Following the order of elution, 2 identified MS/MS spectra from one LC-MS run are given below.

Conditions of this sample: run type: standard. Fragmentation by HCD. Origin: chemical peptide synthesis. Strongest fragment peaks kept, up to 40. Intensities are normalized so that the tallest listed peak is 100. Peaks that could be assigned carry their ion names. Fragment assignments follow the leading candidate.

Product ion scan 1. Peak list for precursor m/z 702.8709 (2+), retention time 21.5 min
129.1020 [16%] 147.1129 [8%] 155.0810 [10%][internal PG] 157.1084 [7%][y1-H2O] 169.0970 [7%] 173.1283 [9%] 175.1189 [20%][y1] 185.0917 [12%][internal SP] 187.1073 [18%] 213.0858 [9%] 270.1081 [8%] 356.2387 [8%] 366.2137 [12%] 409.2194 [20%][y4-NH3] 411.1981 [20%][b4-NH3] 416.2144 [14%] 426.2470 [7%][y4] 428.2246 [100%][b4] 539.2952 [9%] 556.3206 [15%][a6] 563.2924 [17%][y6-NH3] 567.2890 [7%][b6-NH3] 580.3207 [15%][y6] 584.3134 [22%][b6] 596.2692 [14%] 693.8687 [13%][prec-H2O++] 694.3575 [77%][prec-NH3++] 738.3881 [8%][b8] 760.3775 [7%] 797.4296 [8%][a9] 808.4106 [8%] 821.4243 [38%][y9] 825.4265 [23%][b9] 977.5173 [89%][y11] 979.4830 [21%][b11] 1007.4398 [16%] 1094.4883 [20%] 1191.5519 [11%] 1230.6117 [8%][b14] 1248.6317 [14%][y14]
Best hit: RGVDGVPGSPGPPGR
Probability: 0.99

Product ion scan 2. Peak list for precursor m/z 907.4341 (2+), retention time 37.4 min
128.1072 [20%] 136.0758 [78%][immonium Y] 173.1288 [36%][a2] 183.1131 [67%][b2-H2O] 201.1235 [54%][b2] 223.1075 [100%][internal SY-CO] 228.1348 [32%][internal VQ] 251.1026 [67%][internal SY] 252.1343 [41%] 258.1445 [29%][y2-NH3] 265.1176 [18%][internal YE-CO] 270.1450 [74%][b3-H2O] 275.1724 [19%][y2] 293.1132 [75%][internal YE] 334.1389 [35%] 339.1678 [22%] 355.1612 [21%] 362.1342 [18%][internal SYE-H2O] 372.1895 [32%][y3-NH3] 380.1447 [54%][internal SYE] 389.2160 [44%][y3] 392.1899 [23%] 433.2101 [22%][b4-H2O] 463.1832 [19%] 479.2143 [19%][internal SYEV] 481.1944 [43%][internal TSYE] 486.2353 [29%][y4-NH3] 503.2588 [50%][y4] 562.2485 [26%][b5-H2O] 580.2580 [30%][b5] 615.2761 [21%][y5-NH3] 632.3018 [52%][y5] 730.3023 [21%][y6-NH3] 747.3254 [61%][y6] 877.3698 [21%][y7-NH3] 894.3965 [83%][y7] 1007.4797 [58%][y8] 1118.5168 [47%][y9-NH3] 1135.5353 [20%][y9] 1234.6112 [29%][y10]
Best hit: VTSYEVQLFDENNQK
Probability: 0.99